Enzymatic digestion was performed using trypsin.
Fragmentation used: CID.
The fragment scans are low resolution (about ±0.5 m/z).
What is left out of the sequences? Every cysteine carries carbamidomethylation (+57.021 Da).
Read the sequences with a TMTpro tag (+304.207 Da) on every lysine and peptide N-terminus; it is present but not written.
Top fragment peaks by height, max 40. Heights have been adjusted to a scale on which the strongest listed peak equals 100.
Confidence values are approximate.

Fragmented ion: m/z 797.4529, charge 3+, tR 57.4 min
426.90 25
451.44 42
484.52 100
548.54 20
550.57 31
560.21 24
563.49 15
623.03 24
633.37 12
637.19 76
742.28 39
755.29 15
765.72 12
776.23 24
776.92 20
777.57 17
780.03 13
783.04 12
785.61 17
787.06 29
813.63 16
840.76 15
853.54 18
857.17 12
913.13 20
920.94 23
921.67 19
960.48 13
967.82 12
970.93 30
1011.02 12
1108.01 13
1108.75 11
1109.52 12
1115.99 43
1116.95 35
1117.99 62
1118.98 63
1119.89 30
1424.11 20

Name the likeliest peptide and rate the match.
1. KDDGTFPLDNEVK (confidence 99%)

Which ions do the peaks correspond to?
[(451.44, "y1"), (550.57, "y2"), (1118.98, "y7"), (560.21, "y7++"), (633.37, "y8++"), (1424.11, "y10"), (426.90, "b2++"), (967.82, "b3"), (484.52, "b3++"), (563.49, "b5++"), (637.19, "b6++"), (742.28, "b8++"), (970.93, "b12++"), (1108.75, "b5-NH3"), (1119.89, "y7 isotope")]